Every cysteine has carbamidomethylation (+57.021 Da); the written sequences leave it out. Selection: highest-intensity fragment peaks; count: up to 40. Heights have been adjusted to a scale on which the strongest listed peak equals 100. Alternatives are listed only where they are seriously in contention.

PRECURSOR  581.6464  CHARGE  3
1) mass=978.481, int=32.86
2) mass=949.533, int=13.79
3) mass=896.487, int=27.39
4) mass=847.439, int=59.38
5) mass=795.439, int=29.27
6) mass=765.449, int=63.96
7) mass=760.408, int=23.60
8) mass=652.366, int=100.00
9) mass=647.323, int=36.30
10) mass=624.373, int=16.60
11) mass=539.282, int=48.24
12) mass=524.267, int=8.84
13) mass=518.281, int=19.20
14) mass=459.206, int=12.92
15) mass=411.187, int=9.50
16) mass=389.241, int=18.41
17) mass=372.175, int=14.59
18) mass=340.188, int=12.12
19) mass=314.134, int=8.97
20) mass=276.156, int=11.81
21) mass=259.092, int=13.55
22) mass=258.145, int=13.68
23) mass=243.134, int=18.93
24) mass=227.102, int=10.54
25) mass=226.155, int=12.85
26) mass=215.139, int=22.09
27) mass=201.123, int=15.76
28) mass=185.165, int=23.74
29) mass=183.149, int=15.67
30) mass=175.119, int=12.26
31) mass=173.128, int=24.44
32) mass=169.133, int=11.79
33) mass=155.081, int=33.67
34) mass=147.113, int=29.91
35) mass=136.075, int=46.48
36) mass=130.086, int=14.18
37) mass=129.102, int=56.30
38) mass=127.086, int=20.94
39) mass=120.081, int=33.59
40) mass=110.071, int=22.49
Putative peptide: KPSPEILMSLEELEK [secure, 99%]
Modifications: none; Elemental formula: C77H131N17O26S; Theoretical neutral mass: 1741.9172 Da; Error: +0.1 ppm; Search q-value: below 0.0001; Source protein: Intermembrane lipid transfer protein VPS13A (Vps13a, Q5H8C4); Protein positions: 377-391; Species: Mus musculus; Neutral mass: 1741.917 Da
Identified fragments:
y1-H2O	129.102
y1-NH3	130.086
y1	147.113
int SL-CO	173.128
int SL	201.123
int EI-CO	215.139
b2	226.155
int PE	227.102
int EI	243.134
y2-H2O	258.145
int EE	259.092
y2	276.156
int SPE	314.134
int PEI	340.188
int LEE	372.175
y3	389.241
int PSPE	411.187
int SLEE	459.206
y4	518.281
int PSPEI	524.267
b5	539.282
a6	624.373
y5	647.323
b6	652.366
y6	760.408
b7	765.449
y7	847.439
b8	896.487
y8	978.481

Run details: The sample comes from Mus musculus. Proteolysis was carried out with trypsin. These are HCD spectra acquired on Orbitrap Exploris 480.